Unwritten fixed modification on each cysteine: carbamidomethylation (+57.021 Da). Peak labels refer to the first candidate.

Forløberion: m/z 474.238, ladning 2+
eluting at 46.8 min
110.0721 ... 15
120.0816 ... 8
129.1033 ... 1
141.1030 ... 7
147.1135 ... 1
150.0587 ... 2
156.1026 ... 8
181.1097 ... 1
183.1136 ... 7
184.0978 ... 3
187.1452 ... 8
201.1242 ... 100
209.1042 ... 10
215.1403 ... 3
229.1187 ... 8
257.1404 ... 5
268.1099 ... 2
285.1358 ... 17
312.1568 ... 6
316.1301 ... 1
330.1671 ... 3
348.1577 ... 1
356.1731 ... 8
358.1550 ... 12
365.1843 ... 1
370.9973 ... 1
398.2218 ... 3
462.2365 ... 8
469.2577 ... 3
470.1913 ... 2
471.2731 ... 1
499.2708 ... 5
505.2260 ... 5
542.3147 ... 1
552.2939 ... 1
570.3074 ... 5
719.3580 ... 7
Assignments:
| m/z | ion |
|---|---|
| 150.0587 | y1 |
| 358.1550 | y3 |
| 505.2260 | y4 |
| 719.3580 | y6 |
| 229.1187 | b2 |
| 330.1671 | b3 |
| 312.1568 | b3-18 |
| 201.1242 | a2 |
| 181.1097 | int. HA-28 |
| 187.1452 | int. IT-28 |
| 209.1042 | int. HA |
| 215.1403 | int. IT |
| 257.1404 | int. FH-28 |
| 285.1358 | int. FH |
| 356.1731 | int. FHA |
| 398.2218 | int. LFH |
| 469.2577 | int. LFHA |
| 499.2708 | int. TLFH |
| 110.0721 | Imm-H |
| 120.0816 | Imm-F |
Best match: DITLFHAM 95%
Modified residues: none | Molecular formula: C43H66N10O12S | Theoretical neutral mass: 946.4582 Da | Cleavages seen: 5 of 7 | Observed mass: 946.461 Da | Residues the ladder does not order: D1-I2, H6-A7

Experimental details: Taxonomy: Homo sapiens. Fragmentation was done with HCD.